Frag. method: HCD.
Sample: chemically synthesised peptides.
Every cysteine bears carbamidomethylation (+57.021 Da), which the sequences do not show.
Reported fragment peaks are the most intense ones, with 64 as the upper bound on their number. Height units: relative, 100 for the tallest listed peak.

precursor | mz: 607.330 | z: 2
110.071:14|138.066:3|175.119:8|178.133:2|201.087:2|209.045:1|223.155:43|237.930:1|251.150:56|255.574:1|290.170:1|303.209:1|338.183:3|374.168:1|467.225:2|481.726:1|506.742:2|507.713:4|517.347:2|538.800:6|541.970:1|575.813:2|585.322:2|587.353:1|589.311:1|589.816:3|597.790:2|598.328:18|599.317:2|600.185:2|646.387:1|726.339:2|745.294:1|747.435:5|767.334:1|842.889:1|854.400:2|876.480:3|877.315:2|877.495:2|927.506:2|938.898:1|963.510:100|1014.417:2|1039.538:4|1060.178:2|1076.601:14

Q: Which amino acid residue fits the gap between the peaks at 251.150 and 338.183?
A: Difference 87.033, in line with serine (S) (residue mass 87.032).

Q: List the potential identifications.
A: HISETETLKR (99%)

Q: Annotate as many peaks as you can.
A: 110.071: H immonium; 175.119: y1; 223.155: a2; 251.150: b2; 338.183: b3; 467.225: b4; 517.347: y4; 538.800: y9++; 598.328: parent-H2O++; 646.387: y5; 747.435: y6; 876.480: y7; 963.510: y8; 1039.538: b9; 1076.601: y9

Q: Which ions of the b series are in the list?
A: b2, b3, b4 and b9.

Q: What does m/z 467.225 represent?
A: The peak at m/z 467.225 belongs to b4, i.e. the first 4 residues (HISE), charge 1+.

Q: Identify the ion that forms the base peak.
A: Peak at m/z 963.510, assigned y8: the last 8 residues (SETETLKR), charge 1+.

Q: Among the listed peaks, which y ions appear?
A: y1, y4, y5, y6, y7, y8 and y9.